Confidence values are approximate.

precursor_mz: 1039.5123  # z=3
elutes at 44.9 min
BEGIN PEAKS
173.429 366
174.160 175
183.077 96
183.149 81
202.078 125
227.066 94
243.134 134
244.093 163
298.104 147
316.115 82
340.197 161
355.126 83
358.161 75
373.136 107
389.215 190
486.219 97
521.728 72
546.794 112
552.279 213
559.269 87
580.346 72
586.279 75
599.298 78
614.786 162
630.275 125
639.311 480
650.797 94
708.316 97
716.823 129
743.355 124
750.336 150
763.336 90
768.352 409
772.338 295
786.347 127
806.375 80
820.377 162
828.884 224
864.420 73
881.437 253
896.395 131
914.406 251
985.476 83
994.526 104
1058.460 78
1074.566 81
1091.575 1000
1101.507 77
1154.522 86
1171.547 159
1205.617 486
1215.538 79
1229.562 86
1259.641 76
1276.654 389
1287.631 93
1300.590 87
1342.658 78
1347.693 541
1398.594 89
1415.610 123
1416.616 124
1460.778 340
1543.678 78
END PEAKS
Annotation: 183.077 = b2-H2O, 243.134 = int. LE, 244.093 = int. DQ, 298.104 = b3-H2O, 316.115 = b3, 340.197 = int. PNK, 355.126 = int. EDQ-H2O, 358.161 = int. LED, 373.136 = int. EDQ, 389.215 = y4, 486.219 = b9^2, 552.279 = y5, 586.279 = b11^2, 599.298 = int. PNKMQ, 639.311 = y6, 650.797 = b12^2, 708.316 = b13^2, 750.336 = y7-H2O, 763.336 = b14-H2O^2, 768.352 = y7, 772.338 = b14^2, 786.347 = b7, 820.377 = b15-NH3^2, 828.884 = b15^2, 864.420 = y8-NH3, 881.437 = y8, 896.395 = b8-H2O, 914.406 = b8, 994.526 = y9, 1058.460 = b10, 1091.575 = y10, 1154.522 = b11-NH3, 1171.547 = b11, 1205.617 = y11, 1259.641 = y12-NH3, 1276.654 = y12, 1300.590 = b12, 1347.693 = y13, 1398.594 = b13-NH3, 1415.610 = b13, 1416.616 = b13+i, 1460.778 = y14, 1543.678 = b14
Suggested sequence: EADPNKMQGSLEDQIIAANPLLESYGNAK
Estimated probability: 99%
PTMs: none | Formula: C133H214N36O48S | Theoretical neutral mass: 3115.5132 Da | Mass error: +0.6 ppm | Explained intensity: 78% | Bond coverage: 20 of 28 | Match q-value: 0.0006 | Order not shown by the fragments: E1-D3, P4-M7, G26-K29

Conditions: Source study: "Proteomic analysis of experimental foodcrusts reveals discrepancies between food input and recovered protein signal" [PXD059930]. Digest: trypsin. The spectra come from Orbitrap Fusion, and fragmentation was by HCD.